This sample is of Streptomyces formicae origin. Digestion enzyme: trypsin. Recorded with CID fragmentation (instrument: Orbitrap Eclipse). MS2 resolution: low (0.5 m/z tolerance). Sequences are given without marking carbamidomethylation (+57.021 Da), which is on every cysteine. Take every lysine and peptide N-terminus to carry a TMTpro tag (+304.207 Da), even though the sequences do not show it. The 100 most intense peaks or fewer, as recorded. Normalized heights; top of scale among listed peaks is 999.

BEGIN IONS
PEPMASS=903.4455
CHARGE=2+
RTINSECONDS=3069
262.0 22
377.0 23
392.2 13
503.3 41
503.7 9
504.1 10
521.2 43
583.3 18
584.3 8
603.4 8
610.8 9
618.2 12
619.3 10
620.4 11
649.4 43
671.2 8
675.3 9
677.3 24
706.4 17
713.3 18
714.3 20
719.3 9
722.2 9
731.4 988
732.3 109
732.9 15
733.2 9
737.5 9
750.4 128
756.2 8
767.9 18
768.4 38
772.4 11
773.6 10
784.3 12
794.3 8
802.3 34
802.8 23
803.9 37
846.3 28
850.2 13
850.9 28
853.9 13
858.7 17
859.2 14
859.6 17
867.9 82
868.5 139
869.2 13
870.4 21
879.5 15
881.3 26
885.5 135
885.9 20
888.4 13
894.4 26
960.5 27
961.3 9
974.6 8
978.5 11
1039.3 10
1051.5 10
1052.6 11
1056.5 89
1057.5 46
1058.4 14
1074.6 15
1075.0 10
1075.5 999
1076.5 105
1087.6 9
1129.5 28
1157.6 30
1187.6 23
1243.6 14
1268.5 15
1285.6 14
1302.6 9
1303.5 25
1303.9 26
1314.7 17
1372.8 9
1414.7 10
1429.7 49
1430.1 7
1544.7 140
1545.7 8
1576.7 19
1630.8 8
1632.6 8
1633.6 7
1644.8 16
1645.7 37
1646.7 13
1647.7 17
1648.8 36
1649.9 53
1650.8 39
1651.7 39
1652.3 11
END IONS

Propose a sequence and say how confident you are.
SEQTPLDPAADDSR
Estimated probability: 99%

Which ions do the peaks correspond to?
262.0 y2, 377.0 y3, 731.4 y7, 846.3 y8, 1056.5 y10, 1157.6 y11, 521.2 b2, 649.4 b3, 750.4 b4, 960.5 b6, 1075.5 b7, 1429.7 b11, 1544.7 b12, 714.3 y7-NH3, 503.3 b2-H2O, 894.4 precursor-H2O++, 1076.5 b7 iso1, 1545.7 b12 iso1

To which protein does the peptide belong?
fumarylacetoacetase (KY5_4722c, A0A291QD69), residues 2 to 15.